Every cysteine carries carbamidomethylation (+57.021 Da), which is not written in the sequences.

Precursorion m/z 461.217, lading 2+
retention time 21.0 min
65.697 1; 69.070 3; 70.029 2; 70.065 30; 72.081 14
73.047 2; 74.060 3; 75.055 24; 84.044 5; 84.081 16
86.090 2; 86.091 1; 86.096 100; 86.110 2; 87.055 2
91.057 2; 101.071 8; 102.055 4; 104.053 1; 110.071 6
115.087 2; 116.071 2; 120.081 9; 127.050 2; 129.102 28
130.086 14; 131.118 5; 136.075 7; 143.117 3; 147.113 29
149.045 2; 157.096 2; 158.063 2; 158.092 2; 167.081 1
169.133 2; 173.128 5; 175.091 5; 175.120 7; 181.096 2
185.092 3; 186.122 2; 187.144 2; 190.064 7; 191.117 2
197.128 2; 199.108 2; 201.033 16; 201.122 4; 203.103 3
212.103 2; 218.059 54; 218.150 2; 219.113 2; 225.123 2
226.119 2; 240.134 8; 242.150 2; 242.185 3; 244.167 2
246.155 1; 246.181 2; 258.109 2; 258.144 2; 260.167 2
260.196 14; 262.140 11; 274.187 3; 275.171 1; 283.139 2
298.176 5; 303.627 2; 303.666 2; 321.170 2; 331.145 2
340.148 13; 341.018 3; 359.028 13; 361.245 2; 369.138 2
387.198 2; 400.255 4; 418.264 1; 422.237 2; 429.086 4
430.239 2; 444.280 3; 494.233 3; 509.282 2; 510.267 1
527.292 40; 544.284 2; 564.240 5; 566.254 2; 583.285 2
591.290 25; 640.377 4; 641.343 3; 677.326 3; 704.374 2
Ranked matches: {"GCIPTM(+15.99)AR": "firm, 98%"}
Elemental formula: C36H64N12O12S2
Theoretical neutral mass: 920.4208 Da
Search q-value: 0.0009
From protein: Mitochondrial 2-oxoglutarate/malate carrier protein (SLC25A11, Q02978)
Location: 183-190
Observed mass: 920.419 Da
Order not fixed by the main ion series: G1-C2, T5-M6
Labelled peaks: 70.065 [Imm-P] | 74.060 [Imm-T] | 86.096 [Imm-L/I] | 104.053 [Imm-M] | 158.092 [y1-17] | 175.120 [y1] | 190.064 [a2] | 218.059 [b2] | 246.155 [y2] | 331.145 [b3] | 430.239 [y4-64] | 494.233 [y4] | 527.292 [y5-64] | 591.290 [y5] | 640.377 [y6-64] | 704.374 [y6]

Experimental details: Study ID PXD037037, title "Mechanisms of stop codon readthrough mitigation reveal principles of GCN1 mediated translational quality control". The study covers Caenorhabditis elegans and Homo sapiens. Cleaved with trypsin. Data were collected with HCD fragmentation on Q Exactive HF.